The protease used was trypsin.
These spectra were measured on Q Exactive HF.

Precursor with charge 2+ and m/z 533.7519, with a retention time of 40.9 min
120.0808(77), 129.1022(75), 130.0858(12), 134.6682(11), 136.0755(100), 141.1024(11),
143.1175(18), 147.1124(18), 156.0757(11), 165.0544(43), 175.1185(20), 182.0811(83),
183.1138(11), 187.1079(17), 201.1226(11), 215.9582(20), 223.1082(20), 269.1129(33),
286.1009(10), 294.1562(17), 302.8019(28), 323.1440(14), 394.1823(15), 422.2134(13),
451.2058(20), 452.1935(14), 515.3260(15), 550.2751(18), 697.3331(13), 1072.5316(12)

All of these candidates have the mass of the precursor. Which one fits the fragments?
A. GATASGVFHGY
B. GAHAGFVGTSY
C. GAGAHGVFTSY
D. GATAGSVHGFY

Option C: GAGAHGVFTSY. Ion types: b and y; matched: 1 for A, 4 for B, 6 for C and 1 for D.

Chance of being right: 99%
Fragment assignments:
182.0811  y1
269.1129  y2
394.1823  b5
451.2058  b6
550.2751  b7
697.3331  b8
294.1562  int. HGV
323.1440  int. GAHG
120.0808  imm F
136.0755  imm Y